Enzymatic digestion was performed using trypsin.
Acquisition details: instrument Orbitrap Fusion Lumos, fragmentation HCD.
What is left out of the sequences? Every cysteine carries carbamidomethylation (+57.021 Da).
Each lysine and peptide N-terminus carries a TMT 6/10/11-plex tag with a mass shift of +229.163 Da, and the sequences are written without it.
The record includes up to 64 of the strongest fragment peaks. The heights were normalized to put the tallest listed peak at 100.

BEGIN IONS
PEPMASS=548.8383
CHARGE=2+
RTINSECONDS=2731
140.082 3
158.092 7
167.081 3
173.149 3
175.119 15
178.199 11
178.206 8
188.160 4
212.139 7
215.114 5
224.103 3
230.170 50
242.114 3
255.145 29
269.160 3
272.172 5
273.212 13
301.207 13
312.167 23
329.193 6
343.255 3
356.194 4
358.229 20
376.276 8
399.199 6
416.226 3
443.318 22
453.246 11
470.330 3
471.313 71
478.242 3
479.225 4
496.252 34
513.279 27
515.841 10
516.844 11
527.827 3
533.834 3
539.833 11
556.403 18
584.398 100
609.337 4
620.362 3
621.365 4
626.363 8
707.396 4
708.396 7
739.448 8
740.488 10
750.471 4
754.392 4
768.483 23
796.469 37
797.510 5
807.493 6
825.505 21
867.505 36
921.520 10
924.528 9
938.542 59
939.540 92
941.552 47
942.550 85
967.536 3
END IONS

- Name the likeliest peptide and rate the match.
  AGLLPSGPR - 0.99

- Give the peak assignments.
  y1-NH3 at 158.092, y1 at 175.119, int(PSG-H2O) at 224.103, whole tag at 230.170, int(PSG) at 242.114, y2-NH3 at 255.145, y2 at 272.172, a1 at 273.212, b1 at 301.207, y3-NH3 at 312.167, y3 at 329.193, b2 at 358.229, y4-NH3 at 399.199, y4 at 416.226, a3 at 443.318, b3 at 471.313, y5-NH3 at 496.252, y5 at 513.279, precursor-H2O++ at 539.833, a4 at 556.403, b4 at 584.398, y6-NH3 at 609.337, y6 at 626.363, y7 at 739.448, a6 at 740.488, b6-H2O at 750.471, b6 at 768.483, y8 at 796.469, a7 at 797.510, b7-H2O at 807.493, b7 at 825.505

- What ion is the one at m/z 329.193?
  m/z 329.193 is y3: the last 3 residues (GPR), charge 1+.

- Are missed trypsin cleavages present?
  No missed cleavages.

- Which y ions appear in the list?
  y1, y2, y3, y4, y5, y6, y7 and y8.